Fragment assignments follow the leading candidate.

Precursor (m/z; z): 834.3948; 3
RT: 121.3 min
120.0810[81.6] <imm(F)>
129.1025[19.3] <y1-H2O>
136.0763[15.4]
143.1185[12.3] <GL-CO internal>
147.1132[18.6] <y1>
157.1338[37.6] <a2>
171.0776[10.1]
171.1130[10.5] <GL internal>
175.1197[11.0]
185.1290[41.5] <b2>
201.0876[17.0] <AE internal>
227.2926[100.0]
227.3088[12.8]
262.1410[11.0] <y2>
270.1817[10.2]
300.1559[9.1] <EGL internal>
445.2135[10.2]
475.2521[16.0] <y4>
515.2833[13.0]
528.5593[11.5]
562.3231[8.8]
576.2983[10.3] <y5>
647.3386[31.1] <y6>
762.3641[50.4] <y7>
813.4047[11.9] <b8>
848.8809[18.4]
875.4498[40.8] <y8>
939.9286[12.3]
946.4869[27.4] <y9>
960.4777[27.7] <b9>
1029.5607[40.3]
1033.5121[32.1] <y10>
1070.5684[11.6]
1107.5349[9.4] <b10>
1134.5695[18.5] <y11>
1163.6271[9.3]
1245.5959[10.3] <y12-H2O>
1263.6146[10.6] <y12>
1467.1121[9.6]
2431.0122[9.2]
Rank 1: ALAEEEGLFFMETSALDATNVDK
Match confidence: 99%
Lower-ranked matches: none in contention
Modified residues: none
Formula: C109H169N25O40S
Calculated mass: 2500.1679 Da
Precursor mass error: -2.1 ppm
Matched intensity: 64%
Order taken from the database: A1-L2, A3-L8, N20-V21

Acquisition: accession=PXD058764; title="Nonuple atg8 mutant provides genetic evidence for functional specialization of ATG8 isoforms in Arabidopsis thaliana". The sample analysed here came from Arabidopsis thaliana. Experimental condition: strain: Col-0; material: seedlings, 7-day-old; extract: streptavidin pull-down of biotinylated proteins, on-bead trypsin digest. For digestion, trypsin was used. Acquisition details: instrument Orbitrap Exploris 480, fragmentation HCD.